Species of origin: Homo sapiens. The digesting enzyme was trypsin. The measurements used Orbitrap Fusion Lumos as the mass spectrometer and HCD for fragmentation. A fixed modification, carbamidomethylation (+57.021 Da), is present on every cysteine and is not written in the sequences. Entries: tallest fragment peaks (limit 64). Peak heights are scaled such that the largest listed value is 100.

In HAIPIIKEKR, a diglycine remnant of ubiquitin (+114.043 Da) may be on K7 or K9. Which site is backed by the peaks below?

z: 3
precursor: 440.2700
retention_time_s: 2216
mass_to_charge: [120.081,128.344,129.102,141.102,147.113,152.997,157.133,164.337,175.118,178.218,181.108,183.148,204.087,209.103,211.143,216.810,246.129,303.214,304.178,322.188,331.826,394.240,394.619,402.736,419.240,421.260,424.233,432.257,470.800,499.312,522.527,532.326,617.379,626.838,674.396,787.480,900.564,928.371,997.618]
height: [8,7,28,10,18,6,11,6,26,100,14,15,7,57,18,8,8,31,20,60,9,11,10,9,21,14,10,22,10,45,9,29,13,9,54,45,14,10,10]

The modification is on K7: HAIPIIK[+114.0429]EKR. Take y2 at 303.214 and y3 at 432.257: this evidence fits K7 and not K9.

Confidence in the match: confident, 99%
Peak annotations:
- y1, 175.118
- y2, 303.214
- y3, 432.257
- y4, 674.396
- y5, 787.480
- y5++, 394.240
- y6, 900.564
- y7, 997.618
- y7++, 499.312
- b2, 209.103
- b3, 322.188
- b4, 419.240
- b5, 532.326
- b3-H2O, 304.178
- a2, 181.108
- internal-IP-CO, 183.148
- internal-IP, 211.143